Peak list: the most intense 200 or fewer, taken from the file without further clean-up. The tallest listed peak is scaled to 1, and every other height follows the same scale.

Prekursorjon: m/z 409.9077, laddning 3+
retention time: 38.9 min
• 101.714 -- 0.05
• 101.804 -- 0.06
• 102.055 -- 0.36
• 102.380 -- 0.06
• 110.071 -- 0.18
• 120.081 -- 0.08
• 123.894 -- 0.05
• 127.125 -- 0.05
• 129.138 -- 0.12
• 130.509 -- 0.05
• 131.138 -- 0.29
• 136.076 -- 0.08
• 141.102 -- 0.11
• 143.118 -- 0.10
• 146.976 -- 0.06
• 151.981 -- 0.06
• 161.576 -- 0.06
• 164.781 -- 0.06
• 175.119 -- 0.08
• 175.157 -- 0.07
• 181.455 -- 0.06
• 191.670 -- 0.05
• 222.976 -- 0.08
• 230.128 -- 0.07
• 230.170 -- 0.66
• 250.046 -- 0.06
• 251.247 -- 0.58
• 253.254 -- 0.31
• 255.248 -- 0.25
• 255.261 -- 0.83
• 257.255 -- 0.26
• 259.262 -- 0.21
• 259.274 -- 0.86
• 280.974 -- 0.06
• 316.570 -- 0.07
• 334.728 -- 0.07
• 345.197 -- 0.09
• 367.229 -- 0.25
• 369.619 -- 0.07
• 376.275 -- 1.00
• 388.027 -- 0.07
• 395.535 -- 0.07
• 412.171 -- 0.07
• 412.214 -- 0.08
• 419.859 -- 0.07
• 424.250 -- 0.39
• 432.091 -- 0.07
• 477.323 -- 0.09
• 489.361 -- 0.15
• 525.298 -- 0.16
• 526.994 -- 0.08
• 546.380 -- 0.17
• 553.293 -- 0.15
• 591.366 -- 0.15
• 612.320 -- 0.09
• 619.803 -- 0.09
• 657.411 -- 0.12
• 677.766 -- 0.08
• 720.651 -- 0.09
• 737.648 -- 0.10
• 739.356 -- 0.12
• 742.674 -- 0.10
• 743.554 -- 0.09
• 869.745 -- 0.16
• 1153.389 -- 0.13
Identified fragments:
| m/z | ion |
|---|---|
| 376.275 | y1 |
| 489.361 | y2 |
| 546.380 | y3 |
| 367.229 | b1 |
| 424.250 | b2 |
| 553.293 | b3 |
| 739.356 | b5 |
| 657.411 | y4-18 |
| 525.298 | a3 |
| 102.055 | imm E |
| 110.071 | imm H |
| 230.170 | tag ion |
| 127.125 | tag reporter |
| 129.138 | tag reporter |
| 131.138 | tag reporter |
Rank 1: [TMT6plex]-HGEEGLK[TMT6plex], 99%
Modifications: a TMT 6/10/11-plex tag on the N-terminus and a TMT 6/10/11-plex tag on K7
Measured neutral mass: 1226.701 Da

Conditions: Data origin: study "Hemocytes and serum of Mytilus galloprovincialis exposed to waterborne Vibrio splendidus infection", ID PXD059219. The sample was sourced from Mytilus galloprovincialis. Hemolymph pools centrifuged into hemocytes and serum; urea/thiourea/CHAPS lysis, acetone precipitation, TCEP/IAA, trypsin digestion; TMT-10plex labelling (5 control, 5 infected), high-pH reversed-phase fractionation into 8 fractions; nanoLC-MS/MS on LTQ-Orbitrap Elite. Sample details: run type: fraction series; material: hemocytes; tmt mix: 5 control and 5 Vibrio splendidus infected pools; fraction: high pH fraction 3. The peptides result from digestion with trypsin. Analysis was carried out on LTQ Orbitrap Elite.